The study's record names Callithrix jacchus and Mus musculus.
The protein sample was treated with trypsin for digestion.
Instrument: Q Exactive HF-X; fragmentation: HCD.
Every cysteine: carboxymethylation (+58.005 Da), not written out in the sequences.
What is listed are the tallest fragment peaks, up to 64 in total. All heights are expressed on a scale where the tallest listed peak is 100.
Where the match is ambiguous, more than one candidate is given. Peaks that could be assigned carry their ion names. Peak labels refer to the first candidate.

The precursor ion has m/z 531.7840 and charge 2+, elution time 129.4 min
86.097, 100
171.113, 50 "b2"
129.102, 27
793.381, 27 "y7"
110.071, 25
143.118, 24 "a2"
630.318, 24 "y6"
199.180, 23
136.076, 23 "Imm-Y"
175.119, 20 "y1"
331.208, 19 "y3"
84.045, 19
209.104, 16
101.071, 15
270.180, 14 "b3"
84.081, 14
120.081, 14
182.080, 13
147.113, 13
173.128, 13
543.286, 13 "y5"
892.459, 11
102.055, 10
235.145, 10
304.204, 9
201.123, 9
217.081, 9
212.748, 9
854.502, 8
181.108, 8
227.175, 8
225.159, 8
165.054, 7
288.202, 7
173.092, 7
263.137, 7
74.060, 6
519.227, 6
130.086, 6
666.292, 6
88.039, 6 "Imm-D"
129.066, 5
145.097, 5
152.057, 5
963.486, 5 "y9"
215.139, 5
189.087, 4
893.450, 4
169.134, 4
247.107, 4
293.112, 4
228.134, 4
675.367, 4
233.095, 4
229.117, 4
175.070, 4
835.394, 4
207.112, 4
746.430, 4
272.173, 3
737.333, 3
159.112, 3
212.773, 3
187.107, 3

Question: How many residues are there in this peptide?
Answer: Its length is 10 residues.

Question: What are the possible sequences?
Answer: VAVYSPDGVR
Confidence: 99%
Close rivals: none